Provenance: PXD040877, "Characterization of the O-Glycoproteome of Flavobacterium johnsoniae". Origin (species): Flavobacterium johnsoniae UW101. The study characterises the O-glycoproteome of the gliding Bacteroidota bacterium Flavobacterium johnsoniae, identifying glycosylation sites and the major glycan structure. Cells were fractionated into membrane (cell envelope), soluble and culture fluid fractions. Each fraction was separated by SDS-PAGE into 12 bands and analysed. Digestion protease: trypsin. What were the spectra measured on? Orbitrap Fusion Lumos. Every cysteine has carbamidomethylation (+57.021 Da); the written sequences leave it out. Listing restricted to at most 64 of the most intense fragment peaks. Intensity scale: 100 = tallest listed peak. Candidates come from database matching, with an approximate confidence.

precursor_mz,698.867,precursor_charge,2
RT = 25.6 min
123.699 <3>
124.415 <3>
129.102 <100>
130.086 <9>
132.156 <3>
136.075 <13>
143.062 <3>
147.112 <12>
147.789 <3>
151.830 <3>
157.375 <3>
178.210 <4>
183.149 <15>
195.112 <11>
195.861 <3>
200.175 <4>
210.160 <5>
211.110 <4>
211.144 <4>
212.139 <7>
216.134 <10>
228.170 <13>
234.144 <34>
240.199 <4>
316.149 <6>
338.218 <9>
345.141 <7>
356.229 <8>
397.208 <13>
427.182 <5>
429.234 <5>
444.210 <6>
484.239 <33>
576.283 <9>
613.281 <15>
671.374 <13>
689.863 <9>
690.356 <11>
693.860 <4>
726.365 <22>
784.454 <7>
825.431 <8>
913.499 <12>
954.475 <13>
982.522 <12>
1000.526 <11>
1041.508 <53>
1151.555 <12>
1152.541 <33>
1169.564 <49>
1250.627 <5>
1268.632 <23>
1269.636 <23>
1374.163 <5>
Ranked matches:
* KVQSEVLESYSK - 99%
Molecular formula: C61H101N15O22
Share of listed intensity explained: 88%
Backbone bonds with an ion: 11 of 11
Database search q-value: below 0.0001
Measured neutral mass: 1395.719 Da
Order not shown by the fragments: none
Explained peaks:
| m/z | ion |
|---|---|
| 147.112 | y1+ |
| 234.144 | y2+ |
| 397.208 | y3+ |
| 484.239 | y4+ |
| 613.281 | y5+ |
| 726.365 | y6+ |
| 825.431 | y7+ |
| 954.475 | y8+ |
| 1041.508 | y9+ |
| 1169.564 | y10+ |
| 1268.632 | y11+ |
| 228.170 | b2+ |
| 356.229 | b3+ |
| 671.374 | b6+ |
| 784.454 | b7+ |
| 913.499 | b8+ |
| 1000.526 | b9+ |
| 1250.627 | b11+ |
| 129.102 | y1-H2O+ |
| 130.086 | y1-NH3+ |
| 216.134 | y2-H2O+ |
| 1151.555 | y10-H2O+ |
| 1152.541 | y10-NH3+ |
| 576.283 | y10-H2O++ |
| 210.160 | b2-H2O+ |
| 211.144 | b2-NH3+ |
| 338.218 | b3-H2O+ |
| 982.522 | b9-H2O+ |
| 200.175 | a2+ |
| 689.863 | parent-H2O++ |
| 690.356 | parent-NH3++ |
| 316.149 | SEV internal |
| 345.141 | QSE internal |
| 429.234 | SEVL internal |
| 444.210 | VQSE internal |
| 136.075 | immonium Y |
| 1269.636 | y11+ isotope |